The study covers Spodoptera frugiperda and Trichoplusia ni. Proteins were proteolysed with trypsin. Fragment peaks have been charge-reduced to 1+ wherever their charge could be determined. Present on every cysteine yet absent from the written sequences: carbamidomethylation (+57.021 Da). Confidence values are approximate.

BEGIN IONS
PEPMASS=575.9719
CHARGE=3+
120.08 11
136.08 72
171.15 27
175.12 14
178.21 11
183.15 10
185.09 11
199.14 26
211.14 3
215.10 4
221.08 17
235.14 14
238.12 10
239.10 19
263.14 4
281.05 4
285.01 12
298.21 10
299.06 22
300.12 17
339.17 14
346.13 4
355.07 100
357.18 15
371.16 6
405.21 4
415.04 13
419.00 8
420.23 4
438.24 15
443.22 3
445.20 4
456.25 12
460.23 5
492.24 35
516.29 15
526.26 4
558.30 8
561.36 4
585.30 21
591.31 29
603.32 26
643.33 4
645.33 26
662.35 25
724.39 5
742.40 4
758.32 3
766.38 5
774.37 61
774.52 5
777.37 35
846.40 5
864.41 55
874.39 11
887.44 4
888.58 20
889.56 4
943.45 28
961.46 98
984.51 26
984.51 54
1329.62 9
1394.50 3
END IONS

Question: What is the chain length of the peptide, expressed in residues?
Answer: Its length is 15 residues.

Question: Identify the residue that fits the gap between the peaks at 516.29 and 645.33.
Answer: Observed difference: 129.04. Matching residue: glutamate (E). Residue mass: 129.04.

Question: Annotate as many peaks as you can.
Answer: 175.12 (y1), 516.29 (y4), 645.33 (y5), 774.37 (y6), 984.51 (y8), 1329.62 (y11), 199.14 (b2), 298.21 (b3), 742.40 (b7), 724.39 (b7-H2O), 171.15 (a2), 339.17 (int. ENL-H2O), 346.13 (int. DET), 357.18 (int. ENL)

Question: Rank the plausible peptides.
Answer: VVVVDETPLEENLNR 0.99

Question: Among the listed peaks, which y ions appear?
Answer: y1, y4, y5, y6, y8 and y11.

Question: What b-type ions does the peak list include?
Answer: b2, b3 and b7.

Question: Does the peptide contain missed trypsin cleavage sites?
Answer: No, none.

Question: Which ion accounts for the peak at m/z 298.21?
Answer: m/z: 298.21 | Ion: b3 | Description: the first 3 residues (VVV), charge 1+